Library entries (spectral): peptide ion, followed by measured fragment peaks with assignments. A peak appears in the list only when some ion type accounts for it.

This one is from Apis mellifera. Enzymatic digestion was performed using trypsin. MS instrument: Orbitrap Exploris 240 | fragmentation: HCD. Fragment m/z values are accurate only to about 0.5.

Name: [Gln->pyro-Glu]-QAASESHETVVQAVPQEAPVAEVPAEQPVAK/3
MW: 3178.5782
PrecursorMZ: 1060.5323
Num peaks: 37
201.21 9 y2-NH3
218.19 11 y2
226.19 58 a3
299.31 10 y3-H2O
414.33 57 y4
415.23 10 y4 13C
524.36 11 y5-H2O
525.39 19 y5-NH3
542.41 13 y5
666.36 9 a7
694.35 21 b7
823.44 38 b8
824.48 12 b8 13C
839.56 100 y8
840.54 30 y8 13C
906.43 20 b9-H2O
924.49 41 b9
925.46 15 b9 13C
938.63 17 y9
1005.53 36 b10-H2O
1023.58 53 b10
1024.56 23 b10 13C
1067.72 11 y10
1122.64 54 b11
1123.60 20 b11 13C
1138.71 17 y11
1139.64 14 y11 13C
1250.71 43 b12
1251.68 15 b12 13C
1321.74 57 b13
1322.74 27 b13 13C
1334.90 61 y13
1335.85 30 y13 13C
1405.89 12 y14
1420.84 48 b14
1421.82 32 b14 13C
1760.07 12 y17
How sure: 99%